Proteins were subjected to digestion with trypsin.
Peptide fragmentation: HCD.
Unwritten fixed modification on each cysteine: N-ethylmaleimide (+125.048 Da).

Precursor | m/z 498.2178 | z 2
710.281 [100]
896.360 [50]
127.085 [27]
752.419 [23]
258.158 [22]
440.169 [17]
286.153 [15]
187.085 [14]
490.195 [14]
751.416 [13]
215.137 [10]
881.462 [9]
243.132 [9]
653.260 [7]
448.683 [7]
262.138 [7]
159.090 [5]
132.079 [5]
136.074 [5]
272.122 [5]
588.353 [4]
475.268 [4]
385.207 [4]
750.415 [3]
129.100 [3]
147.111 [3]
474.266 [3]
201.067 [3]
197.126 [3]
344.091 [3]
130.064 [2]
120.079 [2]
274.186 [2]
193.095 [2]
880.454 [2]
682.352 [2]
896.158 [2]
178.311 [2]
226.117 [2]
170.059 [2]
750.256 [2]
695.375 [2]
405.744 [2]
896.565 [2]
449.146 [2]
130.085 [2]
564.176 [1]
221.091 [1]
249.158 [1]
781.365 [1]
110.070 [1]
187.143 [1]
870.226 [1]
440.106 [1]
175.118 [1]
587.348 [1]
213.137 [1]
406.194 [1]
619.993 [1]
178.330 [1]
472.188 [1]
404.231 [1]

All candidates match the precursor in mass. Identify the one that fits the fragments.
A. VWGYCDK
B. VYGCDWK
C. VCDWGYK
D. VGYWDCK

Result: A, VWGYCDK. Count of matched b and y ions: 8 for A, 3 for B, 3 for C and 4 for D.

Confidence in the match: 99%
Peak identities: 147.111 (y1); 262.138 (y2); 490.195 (y3); 653.260 (y4); 710.281 (y5); 896.360 (y6); 448.683 (y6 2+); 286.153 (b2); 129.100 (y1-H2O); 130.085 (y1-NH3); 472.188 (y3-H2O); 440.169 (y6-NH3 2+); 258.158 (a2); 193.095 (int GY-CO); 221.091 (int GY); 344.091 (int CD); 449.146 (int GYC); 564.176 (int GYCD); 136.074 (imm. Y); 159.090 (imm. W)